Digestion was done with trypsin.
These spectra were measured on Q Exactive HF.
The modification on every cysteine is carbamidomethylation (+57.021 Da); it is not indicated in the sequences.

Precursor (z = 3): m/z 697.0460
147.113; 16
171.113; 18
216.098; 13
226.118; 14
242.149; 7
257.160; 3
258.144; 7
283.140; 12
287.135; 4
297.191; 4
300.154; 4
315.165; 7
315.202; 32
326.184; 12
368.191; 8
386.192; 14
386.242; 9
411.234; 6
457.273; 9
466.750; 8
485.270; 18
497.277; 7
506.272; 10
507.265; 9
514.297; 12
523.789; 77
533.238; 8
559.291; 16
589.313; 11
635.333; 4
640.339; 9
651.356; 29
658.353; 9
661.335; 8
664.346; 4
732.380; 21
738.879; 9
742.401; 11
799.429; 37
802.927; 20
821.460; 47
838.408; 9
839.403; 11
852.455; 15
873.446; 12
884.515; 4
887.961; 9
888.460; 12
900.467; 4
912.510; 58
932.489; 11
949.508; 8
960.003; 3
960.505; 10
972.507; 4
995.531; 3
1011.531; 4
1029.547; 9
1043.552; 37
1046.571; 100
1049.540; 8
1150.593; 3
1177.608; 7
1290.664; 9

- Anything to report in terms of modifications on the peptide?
  No modifications to list.

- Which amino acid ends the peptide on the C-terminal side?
  The residue is lysine (K).

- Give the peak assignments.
  y1 147.113
b2 171.113
int(SQ) 216.098
int(PQ) 226.118
b3 258.144
int(PQG) 283.140
int(ASQ) 287.135
y3-H2O 297.191
int(GEI) 300.154
int(SQV) 315.165
y3 315.202
y6²⁺ 326.184
b4-H2O 368.191
y4 386.242
y8²⁺ 411.234
a5 457.273
y9-NH3²⁺ 466.750
b5 485.270
y5-NH3 497.277
y5 514.297
y10²⁺ 523.789
y11²⁺ 589.313
y18³⁺ 640.339
y6 651.356
y14²⁺ 738.879
b8 799.429
y15²⁺ 802.927
y8 821.460
b16²⁺ 852.455
a9 884.515
b17²⁺ 887.961
b17²⁺ isotope 888.460
b9 912.510
y9-NH3 932.489
y9 949.508
y18²⁺ 960.003
y19²⁺ 995.531
y10-NH3 1029.547
b10 1043.552
y10 1046.571
y11 1177.608

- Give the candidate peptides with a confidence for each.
  VASQVKGEIMPQGLHQAPAK (0.99)